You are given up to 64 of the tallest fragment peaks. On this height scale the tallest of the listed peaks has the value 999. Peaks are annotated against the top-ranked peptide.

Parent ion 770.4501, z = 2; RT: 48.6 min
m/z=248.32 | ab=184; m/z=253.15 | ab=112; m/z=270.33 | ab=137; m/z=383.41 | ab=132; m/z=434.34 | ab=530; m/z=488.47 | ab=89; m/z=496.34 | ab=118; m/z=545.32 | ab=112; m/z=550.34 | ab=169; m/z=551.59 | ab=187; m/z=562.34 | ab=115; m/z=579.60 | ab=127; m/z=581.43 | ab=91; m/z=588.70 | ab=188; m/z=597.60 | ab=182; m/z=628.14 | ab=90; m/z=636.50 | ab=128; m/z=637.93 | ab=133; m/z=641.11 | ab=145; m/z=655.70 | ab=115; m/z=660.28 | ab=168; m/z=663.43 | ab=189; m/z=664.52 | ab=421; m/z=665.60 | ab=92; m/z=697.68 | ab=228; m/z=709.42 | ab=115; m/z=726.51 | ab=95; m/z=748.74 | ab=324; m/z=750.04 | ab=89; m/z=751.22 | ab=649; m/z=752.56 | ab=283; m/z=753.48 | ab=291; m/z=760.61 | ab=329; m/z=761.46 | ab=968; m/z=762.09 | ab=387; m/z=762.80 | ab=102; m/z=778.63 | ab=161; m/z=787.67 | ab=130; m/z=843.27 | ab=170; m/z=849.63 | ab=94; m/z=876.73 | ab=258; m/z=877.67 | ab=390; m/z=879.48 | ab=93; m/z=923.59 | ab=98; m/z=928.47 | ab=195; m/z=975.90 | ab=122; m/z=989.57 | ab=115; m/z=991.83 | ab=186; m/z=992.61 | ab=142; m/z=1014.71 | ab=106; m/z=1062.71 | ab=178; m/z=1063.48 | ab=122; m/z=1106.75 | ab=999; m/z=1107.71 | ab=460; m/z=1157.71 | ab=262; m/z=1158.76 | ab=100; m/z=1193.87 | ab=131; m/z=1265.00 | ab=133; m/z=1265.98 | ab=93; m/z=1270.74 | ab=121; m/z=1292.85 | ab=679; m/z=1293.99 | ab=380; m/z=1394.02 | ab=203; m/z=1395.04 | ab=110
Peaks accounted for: y2 +TK at 248.32, y4 +SV at 434.34, y6 +ND at 663.43, y9 +INV at 989.57, y11 +PA at 1157.71, y11²⁺ at 579.60, y12 +I at 1270.74, b2 +LR at 270.33, b3 +I at 383.41, b5 +PA at 551.59, b6 +I at 664.52, b7 +N at 778.63, b8 +V at 877.67, b9 +N at 991.83, b10 +D at 1106.75, b11 +S at 1193.87, b11²⁺ at 597.60, b12 +V at 1292.85, b13 +T at 1394.02, b13²⁺ at 697.68, b7-H2O at 760.61, a8 at 849.63, precursor-H2O²⁺ at 761.46, b6 isotope at 665.60, b10 isotope at 1107.71, y11 isotope at 1158.76, b12 isotope at 1293.99, b13 isotope at 1395.04
Sequence: LRIPAINVNDSVTK
Reliability: 99%
Elemental formula: C67H118N20O21
Calculated mass: 1538.8780 Da
Precursor error: +4.9 ppm
Intensity explained: 58%
Cleavages seen: 11 of 13
Source protein: Adenosylhomocysteinase (ahcY, A0A1E7YY91)
Precursor neutral mass: 1538.886 Da
Residues the ladder does not order: L1-R2, P4-A5

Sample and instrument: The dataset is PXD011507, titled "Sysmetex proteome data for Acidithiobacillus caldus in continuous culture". The sample was taken from Acidithiobacillus caldus. Conditions of this sample: strain: DSM 8584; genome: GCF_000175575.2; setting: axenic continuous culture, 38 °C; medium: Mackintosh basal salt medium with 5 mM potassium tetrathionate, pH 2.0. The proteins had been digested by trypsin. Which instrument and fragmentation? LTQ Orbitrap Elite and CID. Fragment tolerance: 0.5 m/z.